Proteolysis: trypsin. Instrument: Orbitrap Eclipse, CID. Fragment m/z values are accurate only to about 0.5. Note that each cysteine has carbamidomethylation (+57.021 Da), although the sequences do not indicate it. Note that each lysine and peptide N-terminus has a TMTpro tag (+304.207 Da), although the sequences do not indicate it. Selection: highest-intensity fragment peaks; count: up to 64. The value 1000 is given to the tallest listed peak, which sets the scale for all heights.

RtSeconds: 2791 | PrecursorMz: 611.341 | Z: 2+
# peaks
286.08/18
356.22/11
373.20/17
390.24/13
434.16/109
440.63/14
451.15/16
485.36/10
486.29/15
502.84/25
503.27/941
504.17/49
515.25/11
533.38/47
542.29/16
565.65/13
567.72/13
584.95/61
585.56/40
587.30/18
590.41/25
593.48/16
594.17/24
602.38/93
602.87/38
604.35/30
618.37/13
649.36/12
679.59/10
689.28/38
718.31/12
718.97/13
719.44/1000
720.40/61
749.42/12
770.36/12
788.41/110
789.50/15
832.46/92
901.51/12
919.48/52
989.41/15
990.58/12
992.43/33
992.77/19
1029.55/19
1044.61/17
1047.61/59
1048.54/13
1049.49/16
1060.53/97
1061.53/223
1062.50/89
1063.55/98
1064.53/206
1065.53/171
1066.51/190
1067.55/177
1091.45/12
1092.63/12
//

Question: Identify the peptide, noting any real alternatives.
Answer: EVADLSQR (prob. 99%)

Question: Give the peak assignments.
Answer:
b1 434.16
y4 503.27
y4 isotope 504.17
b2 533.38
precursor-H2O++ 602.38
b3 604.35
y6 689.28
b4 719.44
b4 isotope 720.40
y7 788.41
y7 isotope 789.50
b5 832.46
b6 919.48
b7 1047.61
b7 isotope 1048.54

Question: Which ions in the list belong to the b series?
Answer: b1, b2, b3, b4, b5, b6 and b7.

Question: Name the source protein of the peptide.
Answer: Transcriptional regulatory protein PdtaR (KY5_1969c, A0A291Q683), residues 160 to 167.